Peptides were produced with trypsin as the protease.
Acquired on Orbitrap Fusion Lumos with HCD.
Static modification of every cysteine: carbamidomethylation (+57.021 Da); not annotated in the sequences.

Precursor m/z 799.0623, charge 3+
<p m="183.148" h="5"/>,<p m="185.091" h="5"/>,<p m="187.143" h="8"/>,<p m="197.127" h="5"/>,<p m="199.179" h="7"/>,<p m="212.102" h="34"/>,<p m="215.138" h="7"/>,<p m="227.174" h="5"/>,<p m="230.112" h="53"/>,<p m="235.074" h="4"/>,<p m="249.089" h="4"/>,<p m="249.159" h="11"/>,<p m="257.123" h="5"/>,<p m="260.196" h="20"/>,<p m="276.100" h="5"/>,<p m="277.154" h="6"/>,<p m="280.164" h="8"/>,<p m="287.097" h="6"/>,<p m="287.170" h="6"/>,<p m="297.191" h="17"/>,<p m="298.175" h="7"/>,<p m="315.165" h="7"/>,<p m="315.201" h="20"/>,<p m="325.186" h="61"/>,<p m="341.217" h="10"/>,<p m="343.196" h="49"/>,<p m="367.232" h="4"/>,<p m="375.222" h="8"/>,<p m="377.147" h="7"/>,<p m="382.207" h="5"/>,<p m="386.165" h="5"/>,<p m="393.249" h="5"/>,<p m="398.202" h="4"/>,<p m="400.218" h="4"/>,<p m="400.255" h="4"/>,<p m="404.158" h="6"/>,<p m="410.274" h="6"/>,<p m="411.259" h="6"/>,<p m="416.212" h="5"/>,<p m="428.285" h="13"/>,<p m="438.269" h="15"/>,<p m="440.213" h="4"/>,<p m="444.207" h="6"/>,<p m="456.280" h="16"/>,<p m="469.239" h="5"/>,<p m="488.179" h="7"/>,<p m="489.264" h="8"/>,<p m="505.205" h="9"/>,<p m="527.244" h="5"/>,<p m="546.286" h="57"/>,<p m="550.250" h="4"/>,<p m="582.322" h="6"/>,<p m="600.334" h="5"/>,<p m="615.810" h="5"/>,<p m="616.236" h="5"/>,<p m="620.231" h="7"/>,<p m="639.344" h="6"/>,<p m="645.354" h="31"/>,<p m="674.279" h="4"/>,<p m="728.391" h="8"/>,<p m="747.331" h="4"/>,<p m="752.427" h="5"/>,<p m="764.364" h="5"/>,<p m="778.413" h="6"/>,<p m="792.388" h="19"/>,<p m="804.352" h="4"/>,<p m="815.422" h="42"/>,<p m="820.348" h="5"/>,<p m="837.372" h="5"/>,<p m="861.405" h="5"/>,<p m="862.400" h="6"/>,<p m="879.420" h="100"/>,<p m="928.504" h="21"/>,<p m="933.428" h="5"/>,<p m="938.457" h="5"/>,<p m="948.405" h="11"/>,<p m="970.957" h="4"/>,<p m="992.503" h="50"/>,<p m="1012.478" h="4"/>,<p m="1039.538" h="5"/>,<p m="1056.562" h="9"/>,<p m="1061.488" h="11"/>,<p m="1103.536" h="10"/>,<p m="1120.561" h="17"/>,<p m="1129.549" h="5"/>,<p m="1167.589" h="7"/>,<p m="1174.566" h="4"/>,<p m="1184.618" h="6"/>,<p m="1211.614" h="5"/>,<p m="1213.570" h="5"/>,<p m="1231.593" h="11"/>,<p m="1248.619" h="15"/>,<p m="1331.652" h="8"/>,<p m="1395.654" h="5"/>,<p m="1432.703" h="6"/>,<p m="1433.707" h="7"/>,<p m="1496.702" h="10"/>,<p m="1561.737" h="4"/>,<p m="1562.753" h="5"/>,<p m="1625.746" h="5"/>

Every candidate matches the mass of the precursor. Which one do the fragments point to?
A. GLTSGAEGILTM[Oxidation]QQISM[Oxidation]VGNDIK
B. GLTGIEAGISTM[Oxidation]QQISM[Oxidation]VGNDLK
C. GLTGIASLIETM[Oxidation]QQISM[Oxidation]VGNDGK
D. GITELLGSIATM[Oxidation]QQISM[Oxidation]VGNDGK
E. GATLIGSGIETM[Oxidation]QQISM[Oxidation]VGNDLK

E
Number of matched b and y ions: 14 for A, 13 for B, 1 for C, 0 for D and 18 for E.

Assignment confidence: 0.99
Labelled peaks:
internal TL-CO	187.143
internal TL-H2O	197.127
internal LI-CO	199.179
b3-H2O	212.102
internal TL	215.138
internal LI	227.174
b3	230.112
internal SM[Oxidation]	235.074
internal TM[Oxidation]	249.089
internal QQ	257.123
y2	260.196
internal M[Oxidation]Q	276.100
internal GND	287.097
internal IGSG	315.165
a4	315.201
b4-H2O	325.186
b4	343.196
y3	375.222
internal TM[Oxidation]Q	377.147
internal VGND	386.165
internal M[Oxidation]QQ	404.158
a5	428.285
b5-H2O	438.269
y8++	440.213
b5	456.280
y4	489.264
internal TM[Oxidation]QQ	505.205
y5	546.286
b7-H2O	582.322
b7	600.334
y11-H2O++	615.810
b8-H2O	639.344
y6	645.354
y7-CH4SO	728.391
b9-H2O	752.427
y7	792.388
y8-CH4SO	815.422
y8-H2O	861.405
y8-NH3	862.400
y8	879.420
y9-CH4SO	928.504
y17-NH3++	933.428
y9	992.503
y10-CH4SO	1056.562
y10-NH3	1103.536
y10	1120.561
b12-H2O	1129.549
y11-CH4SO	1184.618
b13-CH4SO	1211.614
y11-NH3	1231.593
y11	1248.619
y12-CH4SO	1331.652
y12	1395.654
y13-CH4SO	1432.703
y13-CH4SO isotope	1433.707
y13	1496.702
y14-CH4SO	1561.737
y14-CH4SO isotope	1562.753
y14	1625.746